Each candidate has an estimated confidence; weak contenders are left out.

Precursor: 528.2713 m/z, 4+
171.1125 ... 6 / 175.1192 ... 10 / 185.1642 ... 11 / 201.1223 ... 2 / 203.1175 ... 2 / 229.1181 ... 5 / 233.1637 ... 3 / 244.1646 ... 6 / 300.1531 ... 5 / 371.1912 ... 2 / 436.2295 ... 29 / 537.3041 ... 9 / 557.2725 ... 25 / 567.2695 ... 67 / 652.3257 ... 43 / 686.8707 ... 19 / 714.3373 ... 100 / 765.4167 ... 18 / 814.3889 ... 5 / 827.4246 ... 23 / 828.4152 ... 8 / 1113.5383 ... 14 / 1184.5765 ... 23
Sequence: IGEAVKVEDGDAVIFMNFR [confident, 99%]
Modified residues: none; Theoretical neutral mass: 2109.0565 Da; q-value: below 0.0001; Organism: Pseudomonas putida; Measured neutral mass: 2109.056 Da; Order taken from the database: I1-G2, V5-D11, N17-F18
Ion assignments:
171.1125  b2
175.1192  y1
201.1223  internal VE-CO
229.1181  internal VE
300.1531  b3
371.1912  b4
436.2295  y3
557.2725  b11^2
567.2695  y4
714.3373  y5
827.4246  y6
1113.5383  b11
1184.5765  b12

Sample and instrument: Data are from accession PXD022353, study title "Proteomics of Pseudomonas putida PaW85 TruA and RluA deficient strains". The sample under study is from Pseudomonas putida KT2440. Cleavage enzyme: trypsin. MS used: LTQ Orbitrap XL.